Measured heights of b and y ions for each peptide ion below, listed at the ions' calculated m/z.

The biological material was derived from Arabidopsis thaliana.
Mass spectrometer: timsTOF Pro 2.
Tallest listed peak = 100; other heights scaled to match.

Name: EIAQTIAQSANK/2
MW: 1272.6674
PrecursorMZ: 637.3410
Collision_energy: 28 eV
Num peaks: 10
314.171 66 b3
419.225 66 y4
543.277 43 b5
547.283 98 y5
618.321 64 y6
731.405 57 y7
832.452 53 y8
942.489 100 b9
960.511 71 y9
1031.548 59 y10

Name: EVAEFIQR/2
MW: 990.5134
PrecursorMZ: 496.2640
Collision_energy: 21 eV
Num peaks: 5
303.178 16 y2
416.262 34 y3
563.330 100 y4
692.373 80 y5
763.410 53 y6

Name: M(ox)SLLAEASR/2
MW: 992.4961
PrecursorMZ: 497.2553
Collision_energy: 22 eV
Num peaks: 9
262.151 60 y2
333.188 32 y3
348.159 58 b3
461.243 57 b4
462.231 36 y4
533.268 90 y5
646.352 100 y6
759.436 64 y7
846.468 81 y8

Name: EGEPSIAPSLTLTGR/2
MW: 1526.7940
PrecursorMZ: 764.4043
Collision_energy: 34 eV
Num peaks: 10
413.167 65 b4
613.283 34 b6
684.320 32 b7
747.436 69 y7
844.489 93 y8
915.526 100 y9
981.489 43 b10
1028.610 27 y10
1115.642 63 y11
1212.695 20 y12

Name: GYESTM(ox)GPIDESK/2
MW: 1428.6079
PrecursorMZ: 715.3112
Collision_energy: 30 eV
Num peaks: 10
350.135 100 b3
437.167 58 b4
538.214 41 b5
688.351 52 y6
742.271 50 b7
745.373 83 y7
892.408 43 y8
993.456 59 y9
1067.435 27 b10
1080.488 64 y10

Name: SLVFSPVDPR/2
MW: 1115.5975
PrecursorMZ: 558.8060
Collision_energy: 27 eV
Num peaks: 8
201.123 67 b2
272.172 60 y2
300.192 83 b3
447.260 38 b4
583.320 50 y5
670.352 42 y6
817.420 100 y7
916.489 44 y8

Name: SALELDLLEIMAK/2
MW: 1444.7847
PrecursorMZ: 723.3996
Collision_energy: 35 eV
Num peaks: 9
349.190 100 y3
704.401 70 y6
817.485 61 y7
855.482 24 b8
932.512 47 y8
984.525 56 b9
1045.596 69 y9
1174.639 40 y10
1287.723 45 y11

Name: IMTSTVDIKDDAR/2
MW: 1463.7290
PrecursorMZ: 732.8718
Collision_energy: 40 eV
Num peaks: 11
245.132 100 b2
246.156 52 y2
346.180 54 b3
604.305 75 y5
717.389 76 y6
748.355 58 b7
832.416 75 y7
931.484 75 y8
1032.532 24 y9
1119.564 51 y10
1220.612 34 y11

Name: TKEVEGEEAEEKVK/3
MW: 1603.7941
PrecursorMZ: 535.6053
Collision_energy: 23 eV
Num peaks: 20
230.150 39 b2
352.203 97 y6++
359.193 58 b3
458.261 54 b4
503.319 79 y4
574.278 33 y10++
587.304 53 b5
623.812 24 y11++
632.361 70 y5
644.325 33 b6
680.317 76 b12++
688.333 73 y12++
703.398 74 y6
773.368 100 b7
832.441 37 y7
902.410 6 b8
961.484 48 y8
973.447 44 b9
1018.505 29 y9
1102.490 27 b10

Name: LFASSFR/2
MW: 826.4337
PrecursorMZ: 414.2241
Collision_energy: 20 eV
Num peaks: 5
332.197 75 b3
409.219 41 y3
496.251 83 y4
567.289 81 y5
714.357 100 y6

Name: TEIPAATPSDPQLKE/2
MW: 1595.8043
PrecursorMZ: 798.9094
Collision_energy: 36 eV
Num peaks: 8
231.098 79 b2
614.351 82 y5
684.356 71 b7
729.378 56 y6
913.463 100 y8
983.468 31 b10
1014.510 58 y9
1253.637 69 y12